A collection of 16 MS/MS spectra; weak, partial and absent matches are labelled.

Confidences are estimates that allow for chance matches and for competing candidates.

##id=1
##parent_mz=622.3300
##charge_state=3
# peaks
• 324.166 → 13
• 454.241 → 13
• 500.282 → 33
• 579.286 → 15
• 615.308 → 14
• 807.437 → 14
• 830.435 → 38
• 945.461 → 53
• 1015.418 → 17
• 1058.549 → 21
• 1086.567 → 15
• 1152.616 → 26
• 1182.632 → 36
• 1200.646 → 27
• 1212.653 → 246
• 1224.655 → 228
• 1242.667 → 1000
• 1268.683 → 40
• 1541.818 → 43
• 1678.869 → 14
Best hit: SVHSSVPLLN(+0.98)SKDPIDR (0.99)
PTMs: deamidation on N10; Chemical formula: C80H133N23O28; Precursor error: -0.5 ppm; Observed mass: 1863.968 Da
Annotation: b3 324.166; y4 500.282; b6-H2O 579.286; y5 615.308; b8 807.437; y7 830.435; y8 945.461; y9 1058.549; y11 1268.683; y14 1541.818; y15 1678.869

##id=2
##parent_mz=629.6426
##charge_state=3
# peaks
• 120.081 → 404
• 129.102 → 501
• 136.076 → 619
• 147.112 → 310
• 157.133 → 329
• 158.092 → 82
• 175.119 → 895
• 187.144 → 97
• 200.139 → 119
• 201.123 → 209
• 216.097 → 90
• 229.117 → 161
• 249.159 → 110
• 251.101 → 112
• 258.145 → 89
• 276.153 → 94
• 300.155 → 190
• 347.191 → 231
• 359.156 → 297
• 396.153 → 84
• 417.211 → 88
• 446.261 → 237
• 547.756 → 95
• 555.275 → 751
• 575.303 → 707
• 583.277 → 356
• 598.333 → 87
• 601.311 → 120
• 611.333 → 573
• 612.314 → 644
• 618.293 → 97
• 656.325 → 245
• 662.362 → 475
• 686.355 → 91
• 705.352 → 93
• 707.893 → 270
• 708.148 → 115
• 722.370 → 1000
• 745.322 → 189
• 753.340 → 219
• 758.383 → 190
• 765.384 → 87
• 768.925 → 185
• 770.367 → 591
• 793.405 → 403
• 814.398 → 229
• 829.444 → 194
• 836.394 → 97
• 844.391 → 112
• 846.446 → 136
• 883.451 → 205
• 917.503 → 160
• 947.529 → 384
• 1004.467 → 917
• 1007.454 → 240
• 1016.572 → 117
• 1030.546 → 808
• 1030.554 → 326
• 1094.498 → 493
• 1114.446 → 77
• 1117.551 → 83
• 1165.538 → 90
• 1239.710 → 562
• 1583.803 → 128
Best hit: KDDPVTNLN(-17.03)NAFEVAEK (0.35); KDDPVTNLNN(-17.03)AFEVAEK (0.35)
Observed mass: 1885.906 Da
Annotation for the first candidate: imm. F 120.081; y1-H2O 129.102; y1 147.112; int VT 201.123; int TN 216.097; int EV 229.117; y2-H2O 258.145; y2 276.153; int EVA 300.155; y3 347.191; b3 359.156; y4 446.261; b10++ 547.756; b5 555.275; y5 575.303; b11++ 583.277; b6 656.325; y6-NH3 705.352; y6 722.370; b7-NH3 753.340; b7 770.367; y7 793.405; b8 883.451; y9 1004.467; b10 1094.498; y10 1117.551; b11 1165.538

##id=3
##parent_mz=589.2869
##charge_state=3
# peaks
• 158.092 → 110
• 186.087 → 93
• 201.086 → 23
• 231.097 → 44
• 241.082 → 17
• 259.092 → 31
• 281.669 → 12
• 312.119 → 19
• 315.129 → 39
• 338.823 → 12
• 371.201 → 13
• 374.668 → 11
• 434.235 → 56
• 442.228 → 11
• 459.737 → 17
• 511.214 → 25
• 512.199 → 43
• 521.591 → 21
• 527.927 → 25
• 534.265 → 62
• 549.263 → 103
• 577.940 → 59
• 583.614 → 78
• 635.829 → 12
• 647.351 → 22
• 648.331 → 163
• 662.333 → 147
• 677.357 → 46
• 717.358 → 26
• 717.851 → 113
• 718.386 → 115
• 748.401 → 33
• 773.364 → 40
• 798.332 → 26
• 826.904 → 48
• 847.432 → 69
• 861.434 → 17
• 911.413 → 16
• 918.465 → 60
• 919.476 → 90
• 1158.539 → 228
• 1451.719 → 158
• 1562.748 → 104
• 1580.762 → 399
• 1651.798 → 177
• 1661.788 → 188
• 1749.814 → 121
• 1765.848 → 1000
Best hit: NAEQFK(+57.02)DQADKASTR (0.45); NAEQFKD(+57.02)QADKASTR (0.25)
Observed mass: 1764.839 Da
Annotation for the first candidate: a2 158.092; b2 186.087; y5++ 281.669; b3 315.129; y4 434.235; precursor-NH3+++ 583.614; y11++ 662.333; y6 677.357; y12-H2O++ 717.358; y12-NH3++ 717.851; y12 1451.719; y13-H2O 1562.748; y13 1580.762; y14 1651.798; precursor 1765.848

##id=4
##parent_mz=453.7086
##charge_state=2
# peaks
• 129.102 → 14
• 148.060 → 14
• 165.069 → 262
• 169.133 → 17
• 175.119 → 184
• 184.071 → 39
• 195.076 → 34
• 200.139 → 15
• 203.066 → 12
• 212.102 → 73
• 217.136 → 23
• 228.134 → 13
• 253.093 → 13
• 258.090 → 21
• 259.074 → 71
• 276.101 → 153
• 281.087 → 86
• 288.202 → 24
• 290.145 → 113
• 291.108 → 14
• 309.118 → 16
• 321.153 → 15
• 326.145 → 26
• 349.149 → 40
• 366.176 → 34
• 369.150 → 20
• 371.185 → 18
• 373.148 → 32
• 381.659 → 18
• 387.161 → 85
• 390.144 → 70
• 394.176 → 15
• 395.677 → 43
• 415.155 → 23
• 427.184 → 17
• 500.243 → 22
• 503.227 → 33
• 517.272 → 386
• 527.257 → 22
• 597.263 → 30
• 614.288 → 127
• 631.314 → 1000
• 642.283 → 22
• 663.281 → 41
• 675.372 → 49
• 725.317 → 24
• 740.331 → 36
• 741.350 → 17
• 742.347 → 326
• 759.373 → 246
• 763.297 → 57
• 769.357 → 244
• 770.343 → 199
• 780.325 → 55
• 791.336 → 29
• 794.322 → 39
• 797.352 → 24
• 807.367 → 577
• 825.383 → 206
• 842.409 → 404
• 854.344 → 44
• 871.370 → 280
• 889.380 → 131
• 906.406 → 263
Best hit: M(+15.99)QNLNDR (0.99)
PTMs: oxidation on M1; Chemical formula: C34H59N13O14S; Precursor error: +0.1 ppm; Observed mass: 905.403 Da
Annotation: y1 175.119; int NL-CO 200.139; b2-CH4SO 212.102; int NL 228.134; b2-H2O 258.090; b2-NH3 259.074; b2 276.101; y2 290.145; b3-CH4SO 326.145; y6-H2O++ 371.185; y3-NH3 387.161; b3 390.144; y4-NH3 500.243; b4 503.227; y4 517.272; y5-NH3 614.288; y5 631.314; y6-NH3 742.347; y6 759.373; precursor 906.406

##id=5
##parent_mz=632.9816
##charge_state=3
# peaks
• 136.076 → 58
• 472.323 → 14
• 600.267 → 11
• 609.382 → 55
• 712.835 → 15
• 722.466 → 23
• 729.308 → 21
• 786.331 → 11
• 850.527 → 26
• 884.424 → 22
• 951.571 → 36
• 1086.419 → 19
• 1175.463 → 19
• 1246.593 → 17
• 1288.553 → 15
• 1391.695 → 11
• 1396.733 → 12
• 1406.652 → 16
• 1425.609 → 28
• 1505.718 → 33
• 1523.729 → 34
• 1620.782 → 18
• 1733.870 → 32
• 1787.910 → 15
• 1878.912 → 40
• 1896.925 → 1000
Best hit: M(+15.99)E(-18.01)EIVEGC(+57.02)TGALHILAR (0.45); M(+15.99)EE(-18.01)IVEGC(+57.02)TGALHILAR (0.45)
Observed mass: 1895.923 Da
Annotation for the first candidate: y4 472.323; b5 600.267; y5 609.382; y6 722.466; b6 729.308; b7 786.331; y8 850.527; y9 951.571; b10-H2O 1086.419; b11 1175.463; b12 1288.553; y13 1396.733; b13 1425.609; precursor 1896.925

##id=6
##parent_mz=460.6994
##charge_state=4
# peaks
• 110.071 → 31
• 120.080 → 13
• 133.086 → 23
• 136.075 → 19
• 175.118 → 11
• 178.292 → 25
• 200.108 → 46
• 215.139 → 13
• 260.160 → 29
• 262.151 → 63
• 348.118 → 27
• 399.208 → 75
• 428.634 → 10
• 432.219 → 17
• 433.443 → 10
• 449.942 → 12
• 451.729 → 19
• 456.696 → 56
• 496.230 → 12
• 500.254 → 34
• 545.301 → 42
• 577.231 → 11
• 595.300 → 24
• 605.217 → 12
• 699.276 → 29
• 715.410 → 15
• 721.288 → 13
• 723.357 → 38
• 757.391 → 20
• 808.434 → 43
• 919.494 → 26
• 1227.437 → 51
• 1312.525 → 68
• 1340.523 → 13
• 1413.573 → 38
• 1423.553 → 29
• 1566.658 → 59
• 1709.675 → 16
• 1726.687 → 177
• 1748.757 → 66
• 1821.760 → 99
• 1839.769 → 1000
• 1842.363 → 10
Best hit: IC(+57.02)DQWDNLGSLTHSR with a calcium ion in place of two protons (+37.947 Da) (unlocalised) (0.90)
Observed mass: 1838.768 Da
Annotation: imm. H 110.071; y1 175.118; y3++ 200.108; y2 262.151; y3 399.208; y4 500.254; y7 757.391; b10 1227.437; a11 1312.525; b11 1340.523; b12-H2O 1423.553; y13 1566.658; y14-NH3 1709.675; y14 1726.687; precursor 1839.769

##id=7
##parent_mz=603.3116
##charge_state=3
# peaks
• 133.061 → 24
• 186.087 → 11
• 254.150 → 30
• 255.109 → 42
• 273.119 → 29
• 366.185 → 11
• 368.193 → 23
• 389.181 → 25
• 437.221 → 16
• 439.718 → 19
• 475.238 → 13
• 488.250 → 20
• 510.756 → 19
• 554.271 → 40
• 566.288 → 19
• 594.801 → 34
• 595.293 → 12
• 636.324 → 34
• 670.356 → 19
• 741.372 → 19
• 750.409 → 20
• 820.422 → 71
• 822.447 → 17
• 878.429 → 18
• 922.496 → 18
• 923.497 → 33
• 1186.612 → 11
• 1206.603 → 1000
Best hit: NDISKAQTEAKQAQM(+15.99)K isolated at M+1 (0.50); VC(+57.02)KYVNWIQQTIAAN (0.10)
Observed mass: 1806.913 Da (M+1 peak)
Annotation for the first candidate: y8++ 475.238; y7 820.422; b11 1186.612

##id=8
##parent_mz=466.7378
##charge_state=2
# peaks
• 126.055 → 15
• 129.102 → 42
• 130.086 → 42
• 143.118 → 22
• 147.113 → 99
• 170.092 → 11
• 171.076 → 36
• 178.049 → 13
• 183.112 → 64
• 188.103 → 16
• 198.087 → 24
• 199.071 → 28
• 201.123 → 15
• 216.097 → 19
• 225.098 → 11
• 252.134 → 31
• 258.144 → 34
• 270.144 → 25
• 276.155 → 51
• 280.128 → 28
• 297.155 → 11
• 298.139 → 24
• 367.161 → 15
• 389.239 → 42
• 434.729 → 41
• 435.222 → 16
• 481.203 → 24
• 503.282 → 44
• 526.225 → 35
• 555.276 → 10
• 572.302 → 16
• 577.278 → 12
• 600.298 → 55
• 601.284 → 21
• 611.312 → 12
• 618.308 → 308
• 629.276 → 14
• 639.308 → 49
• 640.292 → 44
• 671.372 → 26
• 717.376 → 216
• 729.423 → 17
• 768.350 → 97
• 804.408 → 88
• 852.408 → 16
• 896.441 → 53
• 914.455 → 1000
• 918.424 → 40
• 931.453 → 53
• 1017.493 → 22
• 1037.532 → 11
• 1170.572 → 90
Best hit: QSVS(+27.99)NLEK (0.90)
PTMs: formylation on S4; Chemical formula: C38H65N11O16; Precursor error: -0.0 ppm; Observed mass: 931.461 Da
Annotation: y1-H2O 129.102; y1-NH3 130.086; y1 147.113; a2 188.103; b2-H2O 198.087; b2-NH3 199.071; b2 216.097; y2-H2O 258.144; y2 276.155; b3-H2O 297.155; b3-NH3 298.139; y3 389.239; y4 503.282; b5-H2O 526.225; y5-H2O 600.298; y5-NH3 601.284; y5 618.308; b6-H2O 639.308; b6-NH3 640.292; y6 717.376; b7-H2O 768.350; y7 804.408

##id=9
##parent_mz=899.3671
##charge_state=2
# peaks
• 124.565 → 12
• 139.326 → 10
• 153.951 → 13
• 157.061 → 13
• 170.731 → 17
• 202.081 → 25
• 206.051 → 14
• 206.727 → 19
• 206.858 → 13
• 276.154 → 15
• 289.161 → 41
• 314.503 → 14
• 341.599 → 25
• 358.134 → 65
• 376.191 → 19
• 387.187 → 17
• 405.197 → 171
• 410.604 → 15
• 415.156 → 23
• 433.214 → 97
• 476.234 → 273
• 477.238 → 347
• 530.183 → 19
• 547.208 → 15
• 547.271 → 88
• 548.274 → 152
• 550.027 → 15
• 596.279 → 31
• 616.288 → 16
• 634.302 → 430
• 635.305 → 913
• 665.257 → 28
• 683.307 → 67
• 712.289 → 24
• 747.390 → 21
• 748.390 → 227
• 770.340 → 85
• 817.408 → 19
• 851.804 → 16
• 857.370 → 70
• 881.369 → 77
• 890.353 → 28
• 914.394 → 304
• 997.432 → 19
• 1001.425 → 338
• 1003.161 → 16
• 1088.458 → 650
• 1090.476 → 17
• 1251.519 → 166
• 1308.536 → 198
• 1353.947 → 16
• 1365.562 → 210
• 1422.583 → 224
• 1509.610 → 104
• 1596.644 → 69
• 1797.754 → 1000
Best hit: SNSSD(+57.02)APGEESSSETEK (0.35)
Observed mass: 1796.720 Da
Annotation: b2 202.081; y2 276.154; b4-H2O 358.134; b5-H2O 530.183; precursor-H2O++ 890.353; y13 1422.583; y14 1509.610; y15 1596.644

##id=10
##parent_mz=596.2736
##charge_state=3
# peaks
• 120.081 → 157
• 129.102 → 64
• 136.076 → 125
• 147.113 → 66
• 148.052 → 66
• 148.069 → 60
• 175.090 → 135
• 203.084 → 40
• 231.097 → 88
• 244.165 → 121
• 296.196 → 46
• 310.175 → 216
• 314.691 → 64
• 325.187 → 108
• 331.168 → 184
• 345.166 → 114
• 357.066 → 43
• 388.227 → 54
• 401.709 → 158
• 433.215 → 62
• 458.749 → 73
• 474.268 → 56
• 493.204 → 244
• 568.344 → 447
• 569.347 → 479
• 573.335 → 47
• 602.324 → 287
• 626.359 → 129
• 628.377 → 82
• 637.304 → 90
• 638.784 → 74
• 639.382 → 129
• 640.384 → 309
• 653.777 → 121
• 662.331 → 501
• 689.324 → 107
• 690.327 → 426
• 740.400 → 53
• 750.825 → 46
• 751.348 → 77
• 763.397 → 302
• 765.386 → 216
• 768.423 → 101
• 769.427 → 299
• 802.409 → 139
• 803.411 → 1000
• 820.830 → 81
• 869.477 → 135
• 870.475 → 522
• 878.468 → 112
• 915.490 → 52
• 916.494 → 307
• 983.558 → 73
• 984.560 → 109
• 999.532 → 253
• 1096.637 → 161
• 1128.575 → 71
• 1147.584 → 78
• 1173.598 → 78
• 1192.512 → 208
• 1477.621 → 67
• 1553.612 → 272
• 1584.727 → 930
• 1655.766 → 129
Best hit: MAPYQGPDAAPGALDYK and a sodium ion in place of a proton (+21.982 Da), position not fixed by the fragments (0.30)
Observed mass: 1785.799 Da
Annotation: y1-H2O 129.102; imm. Y 136.076; y1 147.113; a2 175.090; b2 203.084; y2 310.175; y7 763.397; y15 1584.727; y16 1655.766

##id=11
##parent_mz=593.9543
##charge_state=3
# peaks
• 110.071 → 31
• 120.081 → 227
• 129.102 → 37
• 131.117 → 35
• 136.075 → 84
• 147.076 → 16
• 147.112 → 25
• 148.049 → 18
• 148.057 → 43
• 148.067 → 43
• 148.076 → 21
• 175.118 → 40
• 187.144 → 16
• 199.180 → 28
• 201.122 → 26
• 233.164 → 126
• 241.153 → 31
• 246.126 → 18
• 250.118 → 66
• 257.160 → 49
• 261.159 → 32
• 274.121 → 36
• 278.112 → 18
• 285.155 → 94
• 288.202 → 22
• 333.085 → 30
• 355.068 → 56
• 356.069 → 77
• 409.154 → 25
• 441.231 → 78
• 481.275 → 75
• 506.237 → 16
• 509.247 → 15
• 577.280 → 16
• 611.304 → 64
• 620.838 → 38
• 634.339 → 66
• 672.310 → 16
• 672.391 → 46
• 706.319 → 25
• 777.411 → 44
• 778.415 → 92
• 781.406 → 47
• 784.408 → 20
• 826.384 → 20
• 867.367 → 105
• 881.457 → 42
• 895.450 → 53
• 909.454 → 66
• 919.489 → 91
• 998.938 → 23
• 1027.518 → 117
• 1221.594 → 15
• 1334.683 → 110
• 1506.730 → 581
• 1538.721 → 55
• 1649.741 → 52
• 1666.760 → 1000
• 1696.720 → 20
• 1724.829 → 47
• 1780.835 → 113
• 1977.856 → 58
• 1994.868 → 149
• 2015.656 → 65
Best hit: IC(+57.02)GDIH(+57.02)GQYYDLLR (0.65); IC(+57.02)GDIHGQYYD(+57.02)LLR (0.05)
Observed mass: 1778.841 Da
Annotation for the first candidate: imm. H 110.071; imm. Y 136.075; y1 175.118; a2 246.126; b2 274.121; y2 288.202; int C(+57.02)GD 333.085; y9++ 611.304; y8 1027.518; y9 1221.594; y10 1334.683; y12 1506.730; y13-NH3 1649.741; y13 1666.760

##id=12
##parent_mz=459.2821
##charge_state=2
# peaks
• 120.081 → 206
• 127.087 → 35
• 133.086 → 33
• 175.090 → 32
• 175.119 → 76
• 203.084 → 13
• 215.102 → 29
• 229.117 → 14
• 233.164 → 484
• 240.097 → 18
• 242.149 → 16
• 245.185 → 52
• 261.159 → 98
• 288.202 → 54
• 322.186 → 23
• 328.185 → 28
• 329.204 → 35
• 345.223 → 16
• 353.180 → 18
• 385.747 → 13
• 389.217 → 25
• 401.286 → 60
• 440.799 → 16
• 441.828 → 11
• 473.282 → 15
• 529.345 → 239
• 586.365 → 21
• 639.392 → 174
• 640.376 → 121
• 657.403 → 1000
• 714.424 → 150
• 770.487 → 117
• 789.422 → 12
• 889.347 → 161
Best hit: FIQQLLR (0.95)
PTMs: none; Chemical formula: C43H72N12O10; Precursor error: +0.2 ppm; Observed mass: 916.550 Da
Annotation: imm. F 120.081; y1 175.119; a2 233.164; int IQ 242.149; b2 261.159; y2 288.202; y5++ 329.204; y6++ 385.747; b3 389.217; y3 401.286; y4 529.345; y5-NH3 640.376; y5 657.403; y6 770.487

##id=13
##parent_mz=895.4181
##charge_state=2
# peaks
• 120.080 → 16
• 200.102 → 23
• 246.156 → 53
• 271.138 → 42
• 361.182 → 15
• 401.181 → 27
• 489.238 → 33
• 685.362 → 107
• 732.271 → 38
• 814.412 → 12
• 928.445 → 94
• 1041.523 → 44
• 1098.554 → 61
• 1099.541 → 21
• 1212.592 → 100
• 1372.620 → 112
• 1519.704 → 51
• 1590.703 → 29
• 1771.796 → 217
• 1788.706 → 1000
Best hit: QAAFC(+57.02)NGLS(+27.99)QPVQDAR (0.90)
PTMs: carbamidomethylation on C5 and formylation on S9; Chemical formula: C74H116N24O26S; Precursor error: +0.2 ppm; Observed mass: 1788.822 Da
Annotation: imm. F 120.080; b2 200.102; y2 246.156; b3 271.138; y3 361.182; b4-NH3 401.181; y4 489.238; y6 685.362; b7-NH3 732.271; y8 928.445; y9 1041.523; y10 1098.554; y11 1212.592; y12 1372.620; y13 1519.704; y14 1590.703

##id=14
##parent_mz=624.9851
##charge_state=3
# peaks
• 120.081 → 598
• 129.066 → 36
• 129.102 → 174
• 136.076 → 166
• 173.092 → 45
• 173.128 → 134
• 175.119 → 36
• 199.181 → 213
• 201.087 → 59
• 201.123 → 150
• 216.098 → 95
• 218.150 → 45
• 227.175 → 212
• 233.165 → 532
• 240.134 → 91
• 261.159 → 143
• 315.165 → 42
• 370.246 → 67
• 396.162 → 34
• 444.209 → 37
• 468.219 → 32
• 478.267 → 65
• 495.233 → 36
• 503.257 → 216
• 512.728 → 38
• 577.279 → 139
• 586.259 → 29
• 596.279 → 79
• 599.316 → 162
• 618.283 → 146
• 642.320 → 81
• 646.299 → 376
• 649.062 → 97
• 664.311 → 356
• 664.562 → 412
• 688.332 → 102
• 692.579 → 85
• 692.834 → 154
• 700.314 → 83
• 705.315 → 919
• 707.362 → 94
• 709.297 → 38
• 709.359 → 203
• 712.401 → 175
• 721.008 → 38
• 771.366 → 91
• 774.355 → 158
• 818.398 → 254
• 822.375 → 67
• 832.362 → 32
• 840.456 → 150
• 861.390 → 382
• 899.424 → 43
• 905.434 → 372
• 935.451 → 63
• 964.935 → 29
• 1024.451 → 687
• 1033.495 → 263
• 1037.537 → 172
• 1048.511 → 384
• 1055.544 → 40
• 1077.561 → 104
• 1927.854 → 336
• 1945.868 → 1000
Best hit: KQIS(+27.99)NLQQSISDAEQR (0.90)
PTMs: formylation on S4; Chemical formula: C76H129N25O30; Precursor error: -0.1 ppm; Observed mass: 1871.933 Da
Annotation: b2-H2O++ 120.081; y1 175.119; b2-NH3 240.134; b3 370.246; y8-H2O++ 444.209; y4 503.257; b5 599.316; y5 618.283; y6 705.315; b6 712.401; y7 818.398; b7 840.456; y8 905.434; y9 1033.495; b9-H2O 1037.537; b9 1055.544

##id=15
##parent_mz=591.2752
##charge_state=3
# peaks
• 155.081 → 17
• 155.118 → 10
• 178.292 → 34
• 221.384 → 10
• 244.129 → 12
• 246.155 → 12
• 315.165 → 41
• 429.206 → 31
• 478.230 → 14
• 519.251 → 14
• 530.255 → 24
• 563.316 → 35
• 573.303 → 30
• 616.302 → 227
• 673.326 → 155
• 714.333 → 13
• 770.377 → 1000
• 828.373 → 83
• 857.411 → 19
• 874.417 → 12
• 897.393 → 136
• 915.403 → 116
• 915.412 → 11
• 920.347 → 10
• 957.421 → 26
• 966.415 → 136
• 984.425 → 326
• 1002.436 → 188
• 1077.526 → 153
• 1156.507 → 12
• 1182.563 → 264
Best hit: GPH(+57.02)HLDNSSPGPGSEAR (0.30); GPHH(+57.02)LDNSSPGPGSEAR (0.25); (+57.02)-GPHHLDNSSPGPGSEAR (0.10); GPHHLD(+57.02)NSSPGPGSEAR (0.05)
Observed mass: 1770.804 Da
Annotation for the first candidate: b2 155.081; y2 246.155; y9++ 429.206; y5 519.251; y6 616.302; y7 673.326; b6 714.333; y8 770.377; b7 828.373; y9 857.411; b8-H2O 897.393; b8 915.403; b9-H2O 984.425; b9 1002.436; b11 1156.507

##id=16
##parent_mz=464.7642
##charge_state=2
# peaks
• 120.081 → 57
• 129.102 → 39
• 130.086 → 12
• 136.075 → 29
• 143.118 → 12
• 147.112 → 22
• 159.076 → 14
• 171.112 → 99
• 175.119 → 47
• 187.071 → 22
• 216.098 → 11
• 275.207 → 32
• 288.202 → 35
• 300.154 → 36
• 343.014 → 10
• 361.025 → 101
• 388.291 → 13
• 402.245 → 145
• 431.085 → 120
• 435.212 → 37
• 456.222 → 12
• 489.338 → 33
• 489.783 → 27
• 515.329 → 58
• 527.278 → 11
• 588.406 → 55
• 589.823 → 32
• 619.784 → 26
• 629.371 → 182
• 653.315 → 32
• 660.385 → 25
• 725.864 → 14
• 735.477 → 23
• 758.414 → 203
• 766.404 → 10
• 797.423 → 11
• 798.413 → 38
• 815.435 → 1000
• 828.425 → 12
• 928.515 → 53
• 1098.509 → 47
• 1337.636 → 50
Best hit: LGETQPKR (0.95)
PTMs: none; Chemical formula: C39H69N13O13; Precursor error: +0.1 ppm; Observed mass: 927.514 Da
Annotation: a2 143.118; int GE-CO 159.076; b2 171.112; y1 175.119; int GE 187.071; b3 300.154; y5 629.371; y6 758.414; y7-H2O 797.423; y7-NH3 798.413; y7 815.435; precursor 928.515

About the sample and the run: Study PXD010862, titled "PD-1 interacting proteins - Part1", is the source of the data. Derived from Mus musculus. Protein digestion was performed with trypsin. MS instrument: Orbitrap Fusion Lumos. Charge deconvolution was applied to those fragments whose charge was readable.